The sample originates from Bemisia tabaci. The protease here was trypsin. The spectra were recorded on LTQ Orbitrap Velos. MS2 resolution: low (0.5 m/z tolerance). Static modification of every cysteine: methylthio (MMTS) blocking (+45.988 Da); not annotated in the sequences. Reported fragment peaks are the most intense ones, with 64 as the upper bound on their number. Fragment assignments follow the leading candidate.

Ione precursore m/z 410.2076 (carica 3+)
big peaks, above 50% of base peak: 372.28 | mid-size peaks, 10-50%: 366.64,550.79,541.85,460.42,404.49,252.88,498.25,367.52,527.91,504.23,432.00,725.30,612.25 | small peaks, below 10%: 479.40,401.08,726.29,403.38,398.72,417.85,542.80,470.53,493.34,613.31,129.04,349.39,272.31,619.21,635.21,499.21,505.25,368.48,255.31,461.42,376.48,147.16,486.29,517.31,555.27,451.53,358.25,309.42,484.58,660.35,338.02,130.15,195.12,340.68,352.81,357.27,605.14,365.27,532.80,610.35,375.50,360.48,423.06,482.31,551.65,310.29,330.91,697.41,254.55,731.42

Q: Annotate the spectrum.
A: 372.28 y10^3; 366.64 y7^2; 541.85 b10^2; 460.42 b9^2; 404.49 p-H2O^3; 252.88 y4^2; 498.25 b4; 504.23 y4; 432.00 b8^2; 725.30 b7; 612.25 b6; 479.40 y9^2; 726.29 b7+i; 613.31 b6+i; 129.04 y1-H2O; 499.21 b4+i; 505.25 y4+i; 147.16 y1; 486.29 y4-H2O; 555.27 b5

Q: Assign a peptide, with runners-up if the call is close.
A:
* DRPEGGLHGYK (very high)

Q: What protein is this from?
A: Malic enzyme (BEMITA_LOCUS8305, A0A9P0C904), residues 389 to 399.

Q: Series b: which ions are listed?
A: b4, b5, b6, b7, b8, b9 and b10.

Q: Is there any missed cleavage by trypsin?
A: None present.

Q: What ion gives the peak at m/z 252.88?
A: The ion y4^2 accounts for m/z 252.88: the last 4 residues (HGYK), charge 2+.